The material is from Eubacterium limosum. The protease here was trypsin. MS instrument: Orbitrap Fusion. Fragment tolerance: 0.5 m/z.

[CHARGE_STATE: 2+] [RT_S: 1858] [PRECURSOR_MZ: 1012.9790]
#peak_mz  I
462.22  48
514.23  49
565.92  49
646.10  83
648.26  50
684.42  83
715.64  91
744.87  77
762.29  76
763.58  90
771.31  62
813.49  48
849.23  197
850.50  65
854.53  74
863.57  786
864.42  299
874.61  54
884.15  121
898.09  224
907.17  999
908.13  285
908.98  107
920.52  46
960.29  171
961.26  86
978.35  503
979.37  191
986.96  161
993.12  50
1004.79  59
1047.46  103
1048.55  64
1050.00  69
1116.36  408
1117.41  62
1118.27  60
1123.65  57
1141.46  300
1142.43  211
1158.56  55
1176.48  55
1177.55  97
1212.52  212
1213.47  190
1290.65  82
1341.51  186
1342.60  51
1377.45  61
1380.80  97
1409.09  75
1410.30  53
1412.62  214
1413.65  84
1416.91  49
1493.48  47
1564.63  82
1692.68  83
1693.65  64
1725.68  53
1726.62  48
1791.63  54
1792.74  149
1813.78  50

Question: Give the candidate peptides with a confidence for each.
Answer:
1) VISPTDAEAYESNWEVSK - high

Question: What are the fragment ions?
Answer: 907.17 (y16++); 863.57 (y15++); 978.35 (y8+); 1141.46 (y9+); 1412.62 (y12+); 1212.52 (y10+); 1142.43 (y9+ iso1); 849.23 (y7+); 979.37 (y8+ iso1); 1213.47 (y10+ iso1); 1341.51 (y11+); 960.29 (y8-H2O+); 1047.46 (b10+); 961.26 (y8-H2O+ iso1); 1413.65 (y12+ iso1); 684.42 (b7+); 1692.68 (b15+); 762.29 (y6+); 1048.55 (b10+ iso1); 1693.65 (b15+ iso1); 1377.45 (b13+); 1158.56 (b11-H2O+); 1176.48 (b11+); 1791.63 (b16+); 1725.68 (y15+); 1342.60 (y11+ iso1); 648.26 (y5+); 813.49 (b8+); 1726.62 (y15+ iso1); 462.22 (y4+)

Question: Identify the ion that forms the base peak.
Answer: The peak at m/z 907.17 comes from y16++, that is, the last 16 residues (SPTDAEAYESNWEVSK), charge 2+.

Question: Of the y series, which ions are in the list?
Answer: y4, y5, y6, y7, y8, y9, y10, y11, y12, y15 and y16.

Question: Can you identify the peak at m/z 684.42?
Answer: mz=684.42; ion=b7+; description=the first 7 residues (VISPTDA), charge 1+